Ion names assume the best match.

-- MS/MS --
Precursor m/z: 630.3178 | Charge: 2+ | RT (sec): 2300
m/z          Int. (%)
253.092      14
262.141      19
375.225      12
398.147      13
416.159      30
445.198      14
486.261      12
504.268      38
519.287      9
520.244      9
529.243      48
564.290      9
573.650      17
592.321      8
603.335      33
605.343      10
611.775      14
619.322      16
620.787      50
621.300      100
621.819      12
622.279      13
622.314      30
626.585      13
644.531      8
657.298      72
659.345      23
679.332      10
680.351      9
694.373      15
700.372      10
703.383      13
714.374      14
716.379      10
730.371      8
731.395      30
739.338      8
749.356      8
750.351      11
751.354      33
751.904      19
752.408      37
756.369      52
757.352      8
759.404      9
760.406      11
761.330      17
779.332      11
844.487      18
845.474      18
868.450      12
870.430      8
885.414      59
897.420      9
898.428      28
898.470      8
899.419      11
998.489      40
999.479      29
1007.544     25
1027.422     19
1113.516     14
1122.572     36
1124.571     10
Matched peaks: 262.141 y2; 375.225 y3; 504.268 y4; 603.335 y5; 731.395 y6; 844.487 y7; 1007.544 y8; 1122.572 y9; 253.092 b2; 416.159 b3; 529.243 b4; 657.298 b5; 756.369 b6; 885.414 b7; 998.489 b8; 1113.516 b9; 486.261 y4-H2O; 714.374 y6-NH3; 398.147 b3-H2O; 739.338 b6-NH3; 520.244 int DYLQ
First choice: HDYLQVEIDK [50%]; alternatively HDYIQVEIDK [50%]
Neutral mass: 1258.621 Da

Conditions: In terms of species, the sample is from Adineta vaga. Recorded for this sample: material: whole animal soluble protein extract. Proteolytic enzyme: trypsin. Source instrument: timsTOF Pro.